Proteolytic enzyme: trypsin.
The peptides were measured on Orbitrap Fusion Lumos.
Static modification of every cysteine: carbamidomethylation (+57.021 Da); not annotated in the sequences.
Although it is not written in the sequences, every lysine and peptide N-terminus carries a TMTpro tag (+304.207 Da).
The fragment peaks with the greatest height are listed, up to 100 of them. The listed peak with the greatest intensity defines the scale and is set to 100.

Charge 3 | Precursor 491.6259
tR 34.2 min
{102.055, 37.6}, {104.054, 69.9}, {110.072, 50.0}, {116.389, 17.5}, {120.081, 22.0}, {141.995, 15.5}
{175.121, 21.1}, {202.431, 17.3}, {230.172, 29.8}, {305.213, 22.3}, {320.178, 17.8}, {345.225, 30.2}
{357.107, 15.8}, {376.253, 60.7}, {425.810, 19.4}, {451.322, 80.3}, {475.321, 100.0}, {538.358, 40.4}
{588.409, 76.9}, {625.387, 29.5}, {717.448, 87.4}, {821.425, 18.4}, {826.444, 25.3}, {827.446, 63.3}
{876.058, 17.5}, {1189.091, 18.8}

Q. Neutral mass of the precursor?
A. The expression (m/z − 1.00728) × 3 evaluates to 1471.856 Da.

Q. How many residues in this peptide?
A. 8 residues.

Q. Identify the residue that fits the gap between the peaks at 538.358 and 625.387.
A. The observed gap, 87.029, agrees with the residue mass of serine (S), 87.032.

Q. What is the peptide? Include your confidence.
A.
- AVIEMSSK 90%

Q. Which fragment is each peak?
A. 102.06 Imm-E, 104.05 Imm-M, 305.21 cleaved tag, 376.25 b1, 451.32 y1, 475.32 b2, 538.36 y2, 588.41 b3, 625.39 y3, 717.45 b4

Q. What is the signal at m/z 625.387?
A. The annotation at m/z 625.387 is y3, which stands for the last 3 residues (SSK), charge 1+.

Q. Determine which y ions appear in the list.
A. y1, y2 and y3.

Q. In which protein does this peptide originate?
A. Focal adhesion kinase 1 (Ptk2, P34152), residues 934 to 941.